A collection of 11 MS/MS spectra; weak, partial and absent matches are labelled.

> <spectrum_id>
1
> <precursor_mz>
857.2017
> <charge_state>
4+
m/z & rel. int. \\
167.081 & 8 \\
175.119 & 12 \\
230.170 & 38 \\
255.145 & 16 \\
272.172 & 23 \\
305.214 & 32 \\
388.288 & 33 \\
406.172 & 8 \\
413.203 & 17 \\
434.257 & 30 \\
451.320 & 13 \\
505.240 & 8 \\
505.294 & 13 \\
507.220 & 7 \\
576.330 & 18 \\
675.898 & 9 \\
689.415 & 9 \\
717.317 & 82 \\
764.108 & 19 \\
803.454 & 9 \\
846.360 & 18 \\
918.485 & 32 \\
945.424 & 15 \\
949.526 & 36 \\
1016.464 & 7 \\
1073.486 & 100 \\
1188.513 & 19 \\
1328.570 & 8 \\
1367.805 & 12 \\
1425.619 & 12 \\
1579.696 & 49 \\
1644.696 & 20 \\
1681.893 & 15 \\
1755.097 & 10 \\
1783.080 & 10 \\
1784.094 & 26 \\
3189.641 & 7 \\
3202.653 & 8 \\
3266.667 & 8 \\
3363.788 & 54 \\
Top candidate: [+304.2071]-EAALNDK[+304.2071]K[+304.2071]PGPGM[+15.9949]N[+0.9840]GAVEPC[+45.9877]AQPR, fairly high
Fragment ions: y1 = 175.119; y2-NH3 = 255.145; y2 = 272.172; whole tag = 305.214; b1 = 434.257; b2 = 505.294; b3 = 576.330; b7^2 = 675.898; b4 = 689.415; y6 = 717.317; b5 = 803.454; y7 = 846.360; b6 = 918.485; y8 = 945.424; y9 = 1016.464; y10 = 1073.486; y11 = 1188.513; y13-CH4SO = 1328.570; y14-CH4SO = 1425.619; y16-CH4SO = 1579.696; a8 = 1755.097; b8 = 1783.080

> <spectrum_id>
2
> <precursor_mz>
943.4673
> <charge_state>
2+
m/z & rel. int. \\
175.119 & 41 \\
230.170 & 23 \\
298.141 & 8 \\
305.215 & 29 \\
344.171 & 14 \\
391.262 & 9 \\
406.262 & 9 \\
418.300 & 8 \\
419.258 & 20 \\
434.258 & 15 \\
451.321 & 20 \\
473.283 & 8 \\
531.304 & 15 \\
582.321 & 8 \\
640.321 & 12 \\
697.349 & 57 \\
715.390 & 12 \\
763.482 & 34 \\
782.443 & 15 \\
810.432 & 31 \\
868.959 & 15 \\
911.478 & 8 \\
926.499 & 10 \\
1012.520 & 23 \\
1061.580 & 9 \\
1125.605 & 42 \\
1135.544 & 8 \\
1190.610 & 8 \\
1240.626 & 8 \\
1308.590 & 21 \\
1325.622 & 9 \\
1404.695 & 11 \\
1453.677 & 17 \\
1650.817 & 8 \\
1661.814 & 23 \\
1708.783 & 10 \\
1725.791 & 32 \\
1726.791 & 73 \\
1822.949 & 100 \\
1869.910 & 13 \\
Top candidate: [+304.2071]-EQW[+3.9949]SNC[+45.9877]PTIGQIR, very low
Fragment ions: y1 = 175.119; whole tag = 305.215; a1 = 406.262; b1 = 434.258; y4 = 473.283

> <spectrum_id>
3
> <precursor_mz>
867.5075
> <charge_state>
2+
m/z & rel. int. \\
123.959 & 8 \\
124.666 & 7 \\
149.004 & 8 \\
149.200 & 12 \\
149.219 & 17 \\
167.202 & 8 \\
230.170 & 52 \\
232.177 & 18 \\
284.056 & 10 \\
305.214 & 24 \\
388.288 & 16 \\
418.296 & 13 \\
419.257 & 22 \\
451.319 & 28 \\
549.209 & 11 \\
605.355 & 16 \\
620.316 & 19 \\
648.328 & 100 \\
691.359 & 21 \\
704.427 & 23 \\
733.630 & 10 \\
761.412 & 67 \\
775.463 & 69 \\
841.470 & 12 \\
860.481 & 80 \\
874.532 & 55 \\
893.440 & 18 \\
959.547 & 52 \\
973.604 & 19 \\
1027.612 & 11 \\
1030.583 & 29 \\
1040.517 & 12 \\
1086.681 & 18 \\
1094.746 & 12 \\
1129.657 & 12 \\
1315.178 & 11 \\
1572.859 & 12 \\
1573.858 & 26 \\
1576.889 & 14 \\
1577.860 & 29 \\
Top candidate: (+304.21)-NNDLVVAVN(-17.03)GK(+304.21), medium
Fragment ions: whole tag = 305.214; b1 = 419.257; y1 = 451.319; y3 = 605.355; b3 = 648.328; y4 = 704.427; b4 = 761.412; y5 = 775.463; b5 = 860.481; y6 = 874.532; b6 = 959.547; y7 = 973.604; b7 = 1030.583; y8 = 1086.681; b8 = 1129.657

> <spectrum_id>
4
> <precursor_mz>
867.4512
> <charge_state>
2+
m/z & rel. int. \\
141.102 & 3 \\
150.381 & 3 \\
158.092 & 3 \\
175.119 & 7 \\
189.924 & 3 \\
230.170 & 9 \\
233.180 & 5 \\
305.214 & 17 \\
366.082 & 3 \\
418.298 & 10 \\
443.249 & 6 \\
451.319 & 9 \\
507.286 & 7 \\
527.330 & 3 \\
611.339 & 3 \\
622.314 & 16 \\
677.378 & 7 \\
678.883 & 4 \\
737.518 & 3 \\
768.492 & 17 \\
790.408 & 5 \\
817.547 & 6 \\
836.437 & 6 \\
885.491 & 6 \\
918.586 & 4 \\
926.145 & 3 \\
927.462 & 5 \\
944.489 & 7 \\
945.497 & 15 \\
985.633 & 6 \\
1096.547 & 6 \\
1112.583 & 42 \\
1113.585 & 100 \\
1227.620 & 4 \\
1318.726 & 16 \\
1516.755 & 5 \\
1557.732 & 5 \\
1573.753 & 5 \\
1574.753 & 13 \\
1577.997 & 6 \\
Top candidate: (+304.21)-W(+15.99)DPAPGPVQQYR, low
Fragment ions: y1-NH3 = 158.092; y1 = 175.119; whole tag = 305.214; b1 = 507.286; b2 = 622.314; b4 = 790.408; y8-NH3 = 927.462; b6 = 944.489; y10 = 1112.583; y11 = 1227.620

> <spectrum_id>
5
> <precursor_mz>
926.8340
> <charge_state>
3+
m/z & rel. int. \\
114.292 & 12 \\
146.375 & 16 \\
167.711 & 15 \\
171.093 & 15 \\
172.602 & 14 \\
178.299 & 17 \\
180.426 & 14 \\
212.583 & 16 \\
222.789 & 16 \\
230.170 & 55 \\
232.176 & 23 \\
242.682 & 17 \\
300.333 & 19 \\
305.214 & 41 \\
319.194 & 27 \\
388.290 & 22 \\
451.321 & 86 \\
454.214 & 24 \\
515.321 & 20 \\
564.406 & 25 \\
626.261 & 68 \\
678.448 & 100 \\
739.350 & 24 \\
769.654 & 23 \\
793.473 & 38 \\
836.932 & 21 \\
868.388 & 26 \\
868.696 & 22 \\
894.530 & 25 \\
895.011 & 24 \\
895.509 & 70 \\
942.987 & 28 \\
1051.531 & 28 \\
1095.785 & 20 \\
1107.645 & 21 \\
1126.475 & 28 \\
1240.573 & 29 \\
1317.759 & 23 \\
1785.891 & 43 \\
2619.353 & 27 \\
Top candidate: [+304.2071]-C[+45.9877]GDLEEELK[+304.2071]NVTN[+0.9840]NLK[+304.2071], fairly high
Fragment ions: whole tag = 305.214; y1 = 451.321; b1 = 454.214; y2 = 564.406; b3 = 626.261; y3 = 678.448; b4 = 739.350; y4 = 793.473; b5 = 868.388; y5 = 894.530; b11^2 = 942.987; y7 = 1107.645; b7 = 1126.475; b10 = 1785.891

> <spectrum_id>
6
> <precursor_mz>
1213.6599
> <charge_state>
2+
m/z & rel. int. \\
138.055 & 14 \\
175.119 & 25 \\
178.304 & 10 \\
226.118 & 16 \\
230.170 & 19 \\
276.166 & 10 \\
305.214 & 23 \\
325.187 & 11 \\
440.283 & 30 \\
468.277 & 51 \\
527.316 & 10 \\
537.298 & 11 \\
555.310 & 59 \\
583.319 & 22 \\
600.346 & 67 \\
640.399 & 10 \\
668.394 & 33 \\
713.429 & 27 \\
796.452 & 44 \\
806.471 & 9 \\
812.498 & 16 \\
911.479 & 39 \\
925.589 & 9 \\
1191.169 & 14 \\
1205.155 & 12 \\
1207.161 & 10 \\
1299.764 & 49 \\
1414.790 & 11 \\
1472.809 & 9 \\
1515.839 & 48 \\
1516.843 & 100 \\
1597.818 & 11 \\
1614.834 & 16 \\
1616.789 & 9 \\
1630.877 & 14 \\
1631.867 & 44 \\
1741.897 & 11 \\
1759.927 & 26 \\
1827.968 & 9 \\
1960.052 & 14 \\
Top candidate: (+304.21)-YSIQN(+0.98)TDSSSLLVIPQVTR, high
Fragment ions: y1 = 175.119; int. PQ = 226.118; y2 = 276.166; whole tag = 305.214; int. PQV = 325.187; a1 = 440.283; b1 = 468.277; a2 = 527.316; b2-H2O = 537.298; b2 = 555.310; y5-NH3 = 583.319; y5 = 600.346; a3 = 640.399; b3 = 668.394; y6 = 713.429; b4 = 796.452; y7 = 812.498; b5 = 911.479; y8 = 925.589; precursor-NH3^2 = 1205.155; y12 = 1299.764; y13 = 1414.790; y14 = 1515.839; y15 = 1630.877; y16-NH3 = 1741.897

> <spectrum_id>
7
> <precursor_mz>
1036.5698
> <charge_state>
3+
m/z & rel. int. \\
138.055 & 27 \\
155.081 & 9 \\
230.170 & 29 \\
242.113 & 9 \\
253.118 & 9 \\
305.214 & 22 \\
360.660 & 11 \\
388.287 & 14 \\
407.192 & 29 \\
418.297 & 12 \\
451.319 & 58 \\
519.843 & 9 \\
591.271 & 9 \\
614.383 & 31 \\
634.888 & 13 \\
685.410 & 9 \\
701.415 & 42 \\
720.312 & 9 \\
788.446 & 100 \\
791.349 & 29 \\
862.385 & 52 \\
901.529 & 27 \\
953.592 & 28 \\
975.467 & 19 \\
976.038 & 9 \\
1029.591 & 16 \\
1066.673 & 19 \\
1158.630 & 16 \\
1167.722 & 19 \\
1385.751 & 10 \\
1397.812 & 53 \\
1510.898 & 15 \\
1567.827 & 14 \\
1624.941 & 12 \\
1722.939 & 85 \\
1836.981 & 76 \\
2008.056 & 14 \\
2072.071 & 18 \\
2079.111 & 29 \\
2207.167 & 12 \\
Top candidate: (+304.21)-SK(+304.21)ELTTEIDN(-17.03)NIEQISSYK(+304.21), medium; else (+304.21)-SK(+304.21)ELTTEIDNN(-17.03)IEQISSYK(+304.21), very low
Fragment ions for the first candidate: whole tag = 305.214; y1 = 451.319; y2 = 614.383; b6^2 = 634.888; y3 = 701.415; y4 = 788.446; y5 = 901.529; b3 = 953.592; y6 = 1029.591; b4 = 1066.673; y7 = 1158.630; b5 = 1167.722; y9 = 1385.751; b7 = 1397.812; b8 = 1510.898; b10 = 1722.939; b11 = 1836.981; b13 = 2079.111; b14 = 2207.167

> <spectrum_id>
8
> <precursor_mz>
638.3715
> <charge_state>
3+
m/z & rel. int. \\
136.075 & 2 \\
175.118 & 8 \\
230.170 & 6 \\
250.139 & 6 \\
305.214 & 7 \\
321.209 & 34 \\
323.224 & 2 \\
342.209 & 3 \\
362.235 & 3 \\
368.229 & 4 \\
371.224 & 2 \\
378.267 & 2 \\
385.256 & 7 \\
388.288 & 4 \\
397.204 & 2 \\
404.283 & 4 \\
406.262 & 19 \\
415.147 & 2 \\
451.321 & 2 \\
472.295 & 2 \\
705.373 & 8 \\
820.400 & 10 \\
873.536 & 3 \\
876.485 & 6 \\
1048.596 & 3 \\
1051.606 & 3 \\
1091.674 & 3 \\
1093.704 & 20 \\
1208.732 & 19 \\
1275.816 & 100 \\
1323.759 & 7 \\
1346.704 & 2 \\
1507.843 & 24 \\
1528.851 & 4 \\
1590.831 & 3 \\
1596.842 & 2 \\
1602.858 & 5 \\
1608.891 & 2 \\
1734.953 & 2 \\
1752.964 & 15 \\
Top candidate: (+304.21)-TPSN(+0.98)DLYK(+304.21)PLR, high
Fragment ions: Y immonium = 136.075; y1 = 175.118; whole tag = 305.214; y3-NH3 = 368.229; a1 = 378.267; y3 = 385.256; b1 = 406.262; int. PSN(+0.98)D = 415.147; b4 = 705.373; b5 = 820.400; y6 = 1093.704; y7 = 1208.732; y8 = 1323.759; y10 = 1507.843; b8 = 1528.851

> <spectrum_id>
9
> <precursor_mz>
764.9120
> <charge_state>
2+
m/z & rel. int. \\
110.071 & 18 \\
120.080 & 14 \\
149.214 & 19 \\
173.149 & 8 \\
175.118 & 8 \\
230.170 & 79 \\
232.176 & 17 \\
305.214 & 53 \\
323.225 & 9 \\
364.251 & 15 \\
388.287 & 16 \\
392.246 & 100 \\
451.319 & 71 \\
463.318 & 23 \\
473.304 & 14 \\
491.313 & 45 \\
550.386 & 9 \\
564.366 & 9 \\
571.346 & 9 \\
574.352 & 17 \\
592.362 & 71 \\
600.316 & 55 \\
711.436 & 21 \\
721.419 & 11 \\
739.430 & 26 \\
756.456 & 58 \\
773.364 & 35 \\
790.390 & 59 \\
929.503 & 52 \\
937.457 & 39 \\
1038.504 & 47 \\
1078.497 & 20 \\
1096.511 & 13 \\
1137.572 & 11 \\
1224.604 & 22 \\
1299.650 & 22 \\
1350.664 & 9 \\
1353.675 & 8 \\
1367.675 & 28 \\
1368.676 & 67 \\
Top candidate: [+304.2071]-SVTFW[+3.9949]C[+45.9877]K[+304.2071], low
Fragment ions: F immonium = 120.080; whole tag = 305.214; a1 = 364.251; b1 = 392.246; y1 = 451.319; a2 = 463.318; b2-H2O = 473.304; b2 = 491.313; a3 = 564.366; b3-H2O = 574.352; b3 = 592.362; y2 = 600.316; a4 = 711.436; b4-H2O = 721.419; b4 = 739.430; y3-NH3 = 773.364; y3 = 790.390; b5 = 929.503; y4 = 937.457; y5 = 1038.504; b6 = 1078.497; y6 = 1137.572

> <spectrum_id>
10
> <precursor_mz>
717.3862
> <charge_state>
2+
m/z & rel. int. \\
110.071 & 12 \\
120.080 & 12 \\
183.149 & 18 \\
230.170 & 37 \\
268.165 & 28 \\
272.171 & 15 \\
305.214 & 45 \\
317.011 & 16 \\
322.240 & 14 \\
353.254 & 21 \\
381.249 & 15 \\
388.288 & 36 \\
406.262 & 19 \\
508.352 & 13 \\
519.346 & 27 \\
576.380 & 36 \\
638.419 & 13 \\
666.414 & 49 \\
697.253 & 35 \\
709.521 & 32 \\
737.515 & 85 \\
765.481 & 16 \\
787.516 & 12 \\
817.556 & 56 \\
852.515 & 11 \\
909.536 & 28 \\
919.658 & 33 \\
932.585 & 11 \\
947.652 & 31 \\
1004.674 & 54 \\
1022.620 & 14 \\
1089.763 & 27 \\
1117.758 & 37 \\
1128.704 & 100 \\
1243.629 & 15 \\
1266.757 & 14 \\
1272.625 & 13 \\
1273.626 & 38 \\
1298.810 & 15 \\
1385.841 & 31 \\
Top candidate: [+304.2071]-K[+304.2071]PIGLC[+45.9877]C[+45.9877], medium
Fragment ions: int. PIG = 268.165; whole tag = 305.214; y2 = 317.011; int. PIGL = 381.249; y6 = 697.253; a1 = 709.521; b1 = 737.515; a3 = 919.658; b3 = 947.652; b4 = 1004.674; a5 = 1089.763; b5 = 1117.758; b6 = 1266.757

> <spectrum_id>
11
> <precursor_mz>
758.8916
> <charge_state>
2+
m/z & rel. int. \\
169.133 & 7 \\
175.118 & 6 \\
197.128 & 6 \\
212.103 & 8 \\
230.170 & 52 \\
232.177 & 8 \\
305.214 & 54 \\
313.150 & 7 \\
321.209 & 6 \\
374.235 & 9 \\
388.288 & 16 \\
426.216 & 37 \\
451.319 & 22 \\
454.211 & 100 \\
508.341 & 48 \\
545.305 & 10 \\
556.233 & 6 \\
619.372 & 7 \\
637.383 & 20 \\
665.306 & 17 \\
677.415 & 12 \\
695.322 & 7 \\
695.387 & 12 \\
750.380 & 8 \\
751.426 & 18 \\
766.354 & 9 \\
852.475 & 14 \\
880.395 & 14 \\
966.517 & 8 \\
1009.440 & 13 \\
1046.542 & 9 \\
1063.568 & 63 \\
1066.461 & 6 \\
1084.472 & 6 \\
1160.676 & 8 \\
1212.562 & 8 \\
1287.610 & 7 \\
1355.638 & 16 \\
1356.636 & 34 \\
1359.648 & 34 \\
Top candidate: [+304.2071]-C[+45.9877]PNTNEGK[+304.2071], fairly high
Fragment ions: int. PN = 212.103; whole tag = 305.214; int. PNT = 313.150; a1 = 426.216; y1 = 451.319; b1 = 454.211; y2 = 508.341; int. PNTNE = 556.233; y3-H2O = 619.372; y3 = 637.383; b3 = 665.306; precursor-NH3^2 = 750.380; y4 = 751.426; b4 = 766.354; y5 = 852.475; b5 = 880.395; y6 = 966.517; b6 = 1009.440; y7-NH3 = 1046.542; y7 = 1063.568; b7 = 1066.461

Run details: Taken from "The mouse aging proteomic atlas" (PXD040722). The sample under study is from Mus musculus. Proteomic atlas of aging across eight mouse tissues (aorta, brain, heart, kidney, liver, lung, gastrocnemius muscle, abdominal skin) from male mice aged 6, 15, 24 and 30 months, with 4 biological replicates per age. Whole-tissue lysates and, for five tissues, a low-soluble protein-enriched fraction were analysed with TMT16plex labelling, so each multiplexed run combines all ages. Peptides were produced with trypsin as the protease. Data acquired on Orbitrap Fusion Lumos.